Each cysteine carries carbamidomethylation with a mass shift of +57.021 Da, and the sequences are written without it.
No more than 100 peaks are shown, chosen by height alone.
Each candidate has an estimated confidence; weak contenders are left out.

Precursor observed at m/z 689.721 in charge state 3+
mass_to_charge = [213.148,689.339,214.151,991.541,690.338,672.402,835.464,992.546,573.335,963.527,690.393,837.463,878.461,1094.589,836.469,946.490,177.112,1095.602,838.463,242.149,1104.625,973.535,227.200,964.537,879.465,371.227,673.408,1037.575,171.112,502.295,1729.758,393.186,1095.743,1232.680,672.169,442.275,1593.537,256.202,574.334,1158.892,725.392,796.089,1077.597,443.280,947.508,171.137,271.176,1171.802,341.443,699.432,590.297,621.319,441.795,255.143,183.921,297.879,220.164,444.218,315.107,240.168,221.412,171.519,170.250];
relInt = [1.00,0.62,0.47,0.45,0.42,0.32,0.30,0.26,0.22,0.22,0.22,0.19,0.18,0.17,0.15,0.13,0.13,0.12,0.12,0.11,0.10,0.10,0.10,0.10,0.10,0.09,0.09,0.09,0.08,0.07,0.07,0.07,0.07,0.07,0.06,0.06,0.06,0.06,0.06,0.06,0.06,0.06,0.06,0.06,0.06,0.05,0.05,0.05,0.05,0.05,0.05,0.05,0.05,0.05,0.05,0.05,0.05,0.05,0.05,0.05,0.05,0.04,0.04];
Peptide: KYSIELSGLLQYVANQLK
Confidence in the match: probable
Other candidates: -
Chemical formula: C95H155N23O28; Intensity explained: 36%; Bonds covered: 8 of 17; Protein match: THO complex subunit 2 (tho2, E2QCS8); Location: 713-730; Taxon: Drosophila melanogaster; Order not shown by the fragments: K1-E5, L6-G8, N15-K18
Peaks accounted for: y3-NH3 = 371.227 | y4 = 502.295 | y5 = 573.335 | y5 iso1 = 574.334 | b5 = 621.319 | y6 = 672.402 | y6 iso1 = 673.408 | y7 = 835.464 | y7 iso1 = 836.469 | b8 = 878.461 | b8 iso1 = 879.465 | y8-NH3 = 946.490 | y8 = 963.527 | y8 iso1 = 964.537 | b9-H2O = 973.535 | b9 = 991.541 | b9 iso1 = 992.546 | b10 = 1104.625 | b11 = 1232.680

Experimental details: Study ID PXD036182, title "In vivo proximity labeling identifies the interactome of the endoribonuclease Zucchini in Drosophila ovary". Taxonomy: Drosophila melanogaster. Sample details: material: ovary; extract: streptavidin-enriched biotinylated peptides. The proteins had been digested by trypsin. Instrument and fragmentation method: Orbitrap Eclipse, HCD.